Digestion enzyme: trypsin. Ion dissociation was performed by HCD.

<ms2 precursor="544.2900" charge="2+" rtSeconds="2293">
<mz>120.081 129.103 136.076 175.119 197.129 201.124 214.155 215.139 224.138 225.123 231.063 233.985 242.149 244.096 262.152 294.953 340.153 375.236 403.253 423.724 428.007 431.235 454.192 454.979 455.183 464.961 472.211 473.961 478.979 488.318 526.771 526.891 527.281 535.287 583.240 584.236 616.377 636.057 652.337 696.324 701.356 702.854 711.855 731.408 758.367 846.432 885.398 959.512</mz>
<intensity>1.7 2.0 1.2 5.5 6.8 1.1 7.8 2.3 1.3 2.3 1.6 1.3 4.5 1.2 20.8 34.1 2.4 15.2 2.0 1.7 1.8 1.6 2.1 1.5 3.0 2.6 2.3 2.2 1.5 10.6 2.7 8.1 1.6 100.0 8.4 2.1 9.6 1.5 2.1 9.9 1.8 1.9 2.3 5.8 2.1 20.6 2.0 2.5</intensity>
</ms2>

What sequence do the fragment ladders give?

Charge 2+ and m/z 544.2900 put the neutral mass of the precursor at 1086.565 Da.

With water plus a proton (19.018) as the starting point, the y ladder from the C-terminus reads:
y1 175.119: +156.101 = R
y2 262.152: +87.033 = S
y3 375.236: +113.084 = L/I
y4 488.318: +113.082 = L/I
y5 616.377: +128.059 = Q
y6 731.408: +115.031 = D
y7 846.432: +115.024 = perhaps D
y8 959.512: +113.080 = L/I
The gap from the last y ion to the whole peptide (MH+) is 128.06, which corresponds to Q

b ladder, read from the N-terminal end, beginning with a proton (1.007):
b2 242.149: +241.142 = a gap, perhaps L/I + Q
b4 472.211: +230.062 = perhaps D + D

From these steps alone: QL(115.024 Da)DQLLSR. L is written for L/I.

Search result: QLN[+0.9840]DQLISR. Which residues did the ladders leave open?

115.024: N[+0.9840], 115.027 by calculation
The whole peptide comes to 1086.567 Da, against 1086.565 measured.

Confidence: 99%
Identified fragments:
  175.119 y1
  201.124 IS internal
  214.155 a2
  224.138 b2-H2O
  225.123 b2-NH3
  231.063 N[+0.9840]D internal
  242.149 b2
  262.152 y2
  340.153 b3-NH3
  375.236 y3
  423.724 y7^2
  454.192 b4-H2O
  455.183 b4-NH3
  472.211 b4
  488.318 y4
  535.287 precursor-H2O^2
  583.240 b5-NH3
  616.377 y5
  696.324 b6-NH3
  731.408 y6
  846.432 y7
  959.512 y8